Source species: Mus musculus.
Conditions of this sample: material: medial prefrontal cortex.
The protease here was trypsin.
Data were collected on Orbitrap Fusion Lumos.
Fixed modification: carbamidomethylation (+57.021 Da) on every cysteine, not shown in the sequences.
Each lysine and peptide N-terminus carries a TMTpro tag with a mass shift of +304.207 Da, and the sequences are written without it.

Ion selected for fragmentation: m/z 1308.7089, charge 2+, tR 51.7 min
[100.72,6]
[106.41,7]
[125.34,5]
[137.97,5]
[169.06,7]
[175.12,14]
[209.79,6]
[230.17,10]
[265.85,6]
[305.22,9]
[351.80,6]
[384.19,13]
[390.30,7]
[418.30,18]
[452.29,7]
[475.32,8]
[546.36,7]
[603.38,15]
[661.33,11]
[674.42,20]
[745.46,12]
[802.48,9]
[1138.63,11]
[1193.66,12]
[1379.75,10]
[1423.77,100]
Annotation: y1 = 175.12 | tag ion = 305.22 | y3-NH3 = 384.19 | a1 = 390.30 | b1 = 418.30 | b2 = 475.32 | b3 = 546.36 | b4 = 603.38 | y5 = 661.33 | b5 = 674.42 | b6 = 745.46 | b7 = 802.48 | y10 = 1138.63 | b10 = 1193.66 | y13 = 1423.77
Candidate: LGAGAAGLYDPSTPLGPLPYPER, near certain, 99%
Formula: C114[13C]7H187N27[15N]2O35
Theoretical neutral mass: 2615.3920 Da
Mass error: +4.3 ppm
Explained intensity: 78%
Cleavages seen: 11 of 22
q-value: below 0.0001
Source protein: SH3 and multiple ankyrin repeat domains protein 3 (Shank3, Q4ACU6)
Protein positions: 862-884
Species: Mus musculus
Neutral mass: 2615.403 Da
Residues the ladder does not order: L8-D10, P11-T13, P14-L18, P19-E22